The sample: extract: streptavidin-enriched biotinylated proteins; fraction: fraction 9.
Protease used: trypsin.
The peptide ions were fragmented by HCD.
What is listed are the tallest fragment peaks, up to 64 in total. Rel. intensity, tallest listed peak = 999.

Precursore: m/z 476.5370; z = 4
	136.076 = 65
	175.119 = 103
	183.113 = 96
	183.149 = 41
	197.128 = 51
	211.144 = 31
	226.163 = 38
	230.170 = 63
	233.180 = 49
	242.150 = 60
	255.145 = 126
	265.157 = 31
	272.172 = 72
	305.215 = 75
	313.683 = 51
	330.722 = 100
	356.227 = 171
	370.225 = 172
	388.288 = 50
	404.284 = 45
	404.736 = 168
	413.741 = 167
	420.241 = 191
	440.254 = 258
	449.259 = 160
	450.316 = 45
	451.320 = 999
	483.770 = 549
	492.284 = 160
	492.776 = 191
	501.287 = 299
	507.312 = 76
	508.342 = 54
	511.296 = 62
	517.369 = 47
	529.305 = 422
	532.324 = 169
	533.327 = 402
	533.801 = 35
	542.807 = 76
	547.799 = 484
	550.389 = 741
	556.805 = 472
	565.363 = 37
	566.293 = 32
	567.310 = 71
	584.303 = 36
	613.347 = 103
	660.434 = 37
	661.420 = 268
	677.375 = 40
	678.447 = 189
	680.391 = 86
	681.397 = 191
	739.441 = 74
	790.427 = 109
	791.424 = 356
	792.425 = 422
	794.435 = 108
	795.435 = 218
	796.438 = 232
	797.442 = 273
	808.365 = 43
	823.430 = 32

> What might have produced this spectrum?
[TMTpro]-SHPLSASQIQVK[TMTpro]
Probability correct: 99%
Alternative assignments: none

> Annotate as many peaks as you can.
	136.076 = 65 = n/a
	175.119 = 103 = n/a
	183.113 = 96 = n/a
	183.149 = 41 = int(PL-CO)
	197.128 = 51 = n/a
	211.144 = 31 = int(PL)
	226.163 = 38 = y(1)++
	230.170 = 63 = n/a
	233.180 = 49 = n/a
	242.150 = 60 = int(QI)
	255.145 = 126 = n/a
	265.157 = 31 = b(2)++
	272.172 = 72 = n/a
	305.215 = 75 = whole tag
	313.683 = 51 = b(3)++
	330.722 = 100 = n/a
	356.227 = 171 = n/a
	370.225 = 172 = b(4)++
	388.288 = 50 = n/a
	404.284 = 45 = n/a
	404.736 = 168 = b(5)-H2O++
	413.741 = 167 = b(5)++
	420.241 = 191 = n/a
	440.254 = 258 = b(6)-H2O++
	449.259 = 160 = b(6)++
	450.316 = 45 = n/a
	451.320 = 999 = y(1)
	483.770 = 549 = b(7)-H2O++
	492.284 = 160 = n/a
	492.776 = 191 = b(7)++
	501.287 = 299 = n/a
	507.312 = 76 = n/a
	508.342 = 54 = n/a
	511.296 = 62 = b(2)-H2O
	517.369 = 47 = n/a
	529.305 = 422 = b(2)
	532.324 = 169 = n/a
	533.327 = 402 = n/a
	533.801 = 35 = n/a
	542.807 = 76 = n/a
	547.799 = 484 = b(8)-H2O++
	550.389 = 741 = y(2)
	556.805 = 472 = b(8)++
	565.363 = 37 = n/a
	566.293 = 32 = n/a
	567.310 = 71 = n/a
	584.303 = 36 = int(PLSASQ)
	613.347 = 103 = b(9)++
	660.434 = 37 = y(3)-H2O
	661.420 = 268 = y(3)-NH3
	677.375 = 40 = b(10)++
	678.447 = 189 = y(3)
	680.391 = 86 = n/a
	681.397 = 191 = n/a
	739.441 = 74 = b(4)
	790.427 = 109 = n/a
	791.424 = 356 = n/a
	792.425 = 422 = n/a
	794.435 = 108 = n/a
	795.435 = 218 = n/a
	796.438 = 232 = n/a
	797.442 = 273 = n/a
	808.365 = 43 = n/a
	823.430 = 32 = n/a

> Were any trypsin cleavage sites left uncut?
No, none.

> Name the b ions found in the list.
b2, b3, b4, b5, b6, b7, b8, b9 and b10.

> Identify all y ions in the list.
y1, y2 and y3.